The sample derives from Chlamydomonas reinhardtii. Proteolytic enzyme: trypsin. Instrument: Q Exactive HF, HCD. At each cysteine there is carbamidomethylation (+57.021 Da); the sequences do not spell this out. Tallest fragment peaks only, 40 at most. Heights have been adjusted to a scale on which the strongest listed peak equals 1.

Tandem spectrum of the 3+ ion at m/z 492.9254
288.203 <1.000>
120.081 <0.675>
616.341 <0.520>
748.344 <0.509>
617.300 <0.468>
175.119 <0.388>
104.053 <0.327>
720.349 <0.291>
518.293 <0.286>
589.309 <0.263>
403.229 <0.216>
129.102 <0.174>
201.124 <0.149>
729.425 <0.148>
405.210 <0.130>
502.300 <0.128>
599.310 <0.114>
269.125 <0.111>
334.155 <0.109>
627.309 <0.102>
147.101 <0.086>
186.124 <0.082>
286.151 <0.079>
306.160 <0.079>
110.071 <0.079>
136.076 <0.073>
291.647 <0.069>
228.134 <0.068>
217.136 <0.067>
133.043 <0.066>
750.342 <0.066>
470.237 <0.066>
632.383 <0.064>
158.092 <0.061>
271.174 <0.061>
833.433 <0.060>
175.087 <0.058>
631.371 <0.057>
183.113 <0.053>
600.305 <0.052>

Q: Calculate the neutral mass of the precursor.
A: M = (m/z − 1.00728) × 3 = 1475.754 Da.

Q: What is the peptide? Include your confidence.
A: ERPSFMINVDLR
Chance of being right: 99%

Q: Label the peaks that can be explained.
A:
104.053	Imm-M
120.081	Imm-F
158.092	y1-NH3
175.119	y1
228.134	int(IN)
269.125	b2-NH3
271.174	y2-NH3
286.151	b2
288.203	y2
403.229	y3
470.237	b4
502.300	y4
589.309	a5
599.310	y5-NH3
616.341	y5
617.300	b5
720.349	a6
729.425	y6
748.344	b6

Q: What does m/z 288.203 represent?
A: Identity of m/z 288.203: y2 - the last 2 residues (LR), charge 1+.

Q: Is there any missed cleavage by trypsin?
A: None were missed.